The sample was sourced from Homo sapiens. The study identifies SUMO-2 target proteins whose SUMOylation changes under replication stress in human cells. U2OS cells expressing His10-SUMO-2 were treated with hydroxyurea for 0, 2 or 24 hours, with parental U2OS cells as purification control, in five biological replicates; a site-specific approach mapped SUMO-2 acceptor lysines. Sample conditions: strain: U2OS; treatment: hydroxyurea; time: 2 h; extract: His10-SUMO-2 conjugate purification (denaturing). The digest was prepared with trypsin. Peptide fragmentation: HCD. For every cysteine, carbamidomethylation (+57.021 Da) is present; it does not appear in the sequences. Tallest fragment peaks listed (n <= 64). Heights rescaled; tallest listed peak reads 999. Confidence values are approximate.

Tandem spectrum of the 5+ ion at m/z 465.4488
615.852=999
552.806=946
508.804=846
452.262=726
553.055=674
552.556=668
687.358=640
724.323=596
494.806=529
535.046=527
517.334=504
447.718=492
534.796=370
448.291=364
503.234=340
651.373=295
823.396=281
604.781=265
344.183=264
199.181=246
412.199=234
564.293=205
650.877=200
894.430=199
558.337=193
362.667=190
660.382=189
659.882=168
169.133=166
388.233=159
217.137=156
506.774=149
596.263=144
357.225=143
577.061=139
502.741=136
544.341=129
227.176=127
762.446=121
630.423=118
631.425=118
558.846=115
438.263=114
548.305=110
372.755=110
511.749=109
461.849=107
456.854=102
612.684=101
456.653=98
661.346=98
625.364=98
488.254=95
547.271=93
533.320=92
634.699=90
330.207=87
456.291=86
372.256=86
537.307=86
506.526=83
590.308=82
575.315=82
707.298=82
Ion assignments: 564.293 (y4); 724.323 (y5 +C); 362.667 (y5++); 823.396 (y6 +V); 412.199 (y6++); 894.430 (y7 +A); 447.718 (y7++); 511.749 (y8++ +Q); 547.271 (y9++ +A); 604.781 (y10++ +D); 357.225 (b3 +RLS); 456.291 (b4 +V); 388.233 (b6++ +YR); 452.262 (b7++ +Q); 508.804 (b8++ +I); 558.337 (b9++ +V); 615.852 (b10++ +D); 651.373 (b11++ +A); 707.298 (y5-NH3); 502.741 (y8-H2O++); 503.234 (y8-NH3++); 596.263 (y10-NH3++); 461.849 (prec-H2O^5)
Suggested sequence: RLSVYRQIVDAQAVCTRCK
P(correct): 0.99
Lower-ranked matches: none found
Elemental formula: C97H167N33O29S2
Calculated monoisotopic mass: 2322.2049 Da
Explained intensity: 43%
Protein: Protein PML (PML, P29590)
Protein positions: 115-133
Protein's organism: Homo sapiens
Precursor neutral mass: 2322.208 Da
Order taken from the database: R1-S3, Y5-R6, T16-K19